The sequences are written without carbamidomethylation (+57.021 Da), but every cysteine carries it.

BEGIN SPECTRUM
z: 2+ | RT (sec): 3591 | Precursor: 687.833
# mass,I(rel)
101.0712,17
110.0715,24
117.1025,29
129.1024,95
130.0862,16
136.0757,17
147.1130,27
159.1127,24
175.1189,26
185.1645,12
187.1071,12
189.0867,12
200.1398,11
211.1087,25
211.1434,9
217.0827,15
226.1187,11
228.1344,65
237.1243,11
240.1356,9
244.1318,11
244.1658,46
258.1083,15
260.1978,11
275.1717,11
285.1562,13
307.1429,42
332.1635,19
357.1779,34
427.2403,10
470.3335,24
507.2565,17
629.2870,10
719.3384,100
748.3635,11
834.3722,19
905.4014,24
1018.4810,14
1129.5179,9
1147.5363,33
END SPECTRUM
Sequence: VQELADPDTVCK
Estimated confidence: 99%
Formula: C57H95N15O22S; Matched intensity: 64%; Bond coverage: 8 of 11; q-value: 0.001; Stretches of unproven order: V1-Q2, P7-D8, T9-V10
Matched peaks: y1 (147.11), y2 (307.14), y4 (507.26), y6 (719.34), y7 (834.37), y8 (905.40), y9 (1018.48), y10 (1147.54), b2 (228.13), b3 (357.18), y1-H2O (129.10), y1-NH3 (130.09), y10-H2O (1129.52), y11-H2O++ (629.29), b2-NH3 (211.11), a2 (200.14), int. DT-CO (189.09), int. DT (217.08), int. QE (258.11), Q immonium (101.07)

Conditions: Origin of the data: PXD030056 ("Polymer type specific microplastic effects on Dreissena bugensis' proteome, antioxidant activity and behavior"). The specimen is from Dreissena rostriformis bugensis. Sample details: material: digestive gland. Digestion of the proteins employed trypsin. Acquisition instrument: Q Exactive HF-X.